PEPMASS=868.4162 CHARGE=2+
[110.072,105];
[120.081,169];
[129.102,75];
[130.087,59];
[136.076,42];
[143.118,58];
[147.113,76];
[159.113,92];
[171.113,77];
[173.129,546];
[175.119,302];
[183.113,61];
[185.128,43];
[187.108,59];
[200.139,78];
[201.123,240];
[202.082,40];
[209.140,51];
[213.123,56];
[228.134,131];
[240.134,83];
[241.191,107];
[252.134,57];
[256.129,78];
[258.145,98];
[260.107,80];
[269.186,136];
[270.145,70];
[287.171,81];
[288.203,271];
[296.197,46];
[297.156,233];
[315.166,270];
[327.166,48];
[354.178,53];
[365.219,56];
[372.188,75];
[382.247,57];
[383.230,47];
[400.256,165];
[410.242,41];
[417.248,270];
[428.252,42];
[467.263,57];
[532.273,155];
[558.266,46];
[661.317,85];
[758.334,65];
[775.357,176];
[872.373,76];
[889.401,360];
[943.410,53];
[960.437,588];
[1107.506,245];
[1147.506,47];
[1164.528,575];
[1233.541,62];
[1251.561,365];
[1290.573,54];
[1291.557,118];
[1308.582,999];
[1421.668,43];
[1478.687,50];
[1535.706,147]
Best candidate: SLGGLGSGFANNEDELR (almost certain)
Modifications: none
Theoretical neutral mass: 1734.8173 Da
Error: +0.3 ppm
Matched intensity: 82%
Backbone bonds with an ion: 15 of 16
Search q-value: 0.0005
Termini: one end was not made by the enzyme
Order not shown by the fragments: S1-L2
Ion assignments: [(175.119, "y1 +R"), (288.203, "y2 +L"), (417.248, "y3 +E"), (532.273, "y4 +D"), (661.317, "y5 +E"), (775.357, "y6 +N"), (889.401, "y7 +N"), (960.437, "y8 +A"), (1107.506, "y9 +F"), (1164.528, "y10 +G"), (1251.561, "y11 +S"), (1308.582, "y12 +G"), (1421.668, "y13 +L"), (1478.687, "y14 +G"), (1535.706, "y15 +G"), (201.123, "b2 +SL"), (258.145, "b3 +G"), (315.166, "b4 +G"), (428.252, "b5 +L"), (758.334, "y6-NH3"), (872.373, "y7-NH3"), (943.410, "y8-NH3"), (1147.506, "y10-NH3"), (1233.541, "y11-H2O"), (1290.573, "y12-H2O"), (1291.557, "y12-NH3"), (183.113, "b2-H2O"), (240.134, "b3-H2O"), (297.156, "b4-H2O"), (410.242, "b5-H2O"), (467.263, "b6-H2O"), (173.129, "a2"), (287.171, "a4"), (400.256, "a5"), (143.118, "internal LG-CO"), (171.113, "internal LG"), (202.082, "internal GSG"), (228.134, "internal LGG"), (120.081, "F immonium")]

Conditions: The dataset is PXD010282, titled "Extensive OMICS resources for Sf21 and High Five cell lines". Species listed for the study: Spodoptera frugiperda and Trichoplusia ni. Recorded for this sample: strain: Sf21; material: cells; extract: tryptic peptides, high pH reversed-phase prefractionated; method: MaxQuant Andromeda peak list, HCD FTMS. The digesting enzyme was trypsin. Peaks come from MaxQuant's processed lists, in which most multiply charged fragments are given as 1+.